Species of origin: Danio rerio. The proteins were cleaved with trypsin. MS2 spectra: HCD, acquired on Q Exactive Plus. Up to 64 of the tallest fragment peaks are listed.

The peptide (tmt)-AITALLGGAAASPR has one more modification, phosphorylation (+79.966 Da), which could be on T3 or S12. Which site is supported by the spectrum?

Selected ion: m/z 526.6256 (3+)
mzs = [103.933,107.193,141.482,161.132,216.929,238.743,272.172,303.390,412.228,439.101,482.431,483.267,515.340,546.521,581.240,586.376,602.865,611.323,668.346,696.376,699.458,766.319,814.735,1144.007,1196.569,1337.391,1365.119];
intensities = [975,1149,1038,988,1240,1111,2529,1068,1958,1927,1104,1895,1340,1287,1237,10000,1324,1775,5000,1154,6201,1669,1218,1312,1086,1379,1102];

Take b4 at 586.376, b5 at 699.458 and y8 at 766.319: this evidence fits S12 and not T3. The modified site is S12, giving (tmt)-AITALLGGAAAS(ph)PR.

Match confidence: almost certain, 99%
What each peak is:
| m/z | ion |
|---|---|
| 272.172 | y2 |
| 581.240 | y5 |
| 766.319 | y8 |
| 515.340 | b3 |
| 586.376 | b4 |
| 699.458 | b5 |
| 412.228 | y4-98 |
| 483.267 | y5-98 |
| 611.323 | y7-98 |
| 668.346 | y8-98 |